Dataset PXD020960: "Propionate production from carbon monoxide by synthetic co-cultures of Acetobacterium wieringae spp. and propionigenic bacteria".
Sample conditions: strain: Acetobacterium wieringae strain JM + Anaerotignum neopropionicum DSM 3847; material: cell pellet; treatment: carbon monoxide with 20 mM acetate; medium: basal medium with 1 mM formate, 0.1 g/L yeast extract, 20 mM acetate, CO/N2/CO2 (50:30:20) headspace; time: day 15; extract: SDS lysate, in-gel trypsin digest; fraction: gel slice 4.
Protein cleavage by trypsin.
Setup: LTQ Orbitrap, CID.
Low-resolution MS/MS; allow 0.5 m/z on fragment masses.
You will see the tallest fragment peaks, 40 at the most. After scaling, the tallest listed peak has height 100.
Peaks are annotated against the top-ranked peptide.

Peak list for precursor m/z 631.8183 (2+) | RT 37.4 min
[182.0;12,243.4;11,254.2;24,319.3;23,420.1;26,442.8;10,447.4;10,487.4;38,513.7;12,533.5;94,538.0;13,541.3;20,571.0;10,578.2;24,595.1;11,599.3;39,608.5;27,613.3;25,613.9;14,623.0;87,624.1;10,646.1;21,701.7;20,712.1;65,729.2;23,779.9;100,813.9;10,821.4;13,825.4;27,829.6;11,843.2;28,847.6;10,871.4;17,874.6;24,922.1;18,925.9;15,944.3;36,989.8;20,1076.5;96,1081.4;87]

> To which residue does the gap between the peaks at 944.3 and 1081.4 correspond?
The gap equals 137.1 and corresponds to histidine (H), which has a residue mass of 137.1.

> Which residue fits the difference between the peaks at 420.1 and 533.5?
The step is 113.4; leucine or isoleucine (L/I) has residue mass 113.1 and matches it.

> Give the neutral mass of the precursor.
1261.622 Da [(m/z − 1.00728) × 2].

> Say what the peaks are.
182.0 -> y1; 319.3 -> y2; 420.1 -> y3; 533.5 -> y4; 541.3 -> b10++; 599.3 -> b6-H2O; 623.0 -> prec-H2O++; 825.4 -> b8-H2O; 874.6 -> y7; 944.3 -> b9; 1076.5 -> y9; 1081.4 -> b10

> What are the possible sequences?
SVSDDLILTHY
Confidence: near certain

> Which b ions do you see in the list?
b9 and b10.

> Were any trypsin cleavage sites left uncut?
Missed sites: 0.

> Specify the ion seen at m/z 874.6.
The m/z 874.6 peak is y7, meaning the last 7 residues (DLILTHY), charge 1+.

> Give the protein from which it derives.
nucleoside-diphosphate kinase (ndkA, A0A1F2PI19, Acetobacterium wieringae), residues 40 to 50; number of other genes with the same peptide: 1.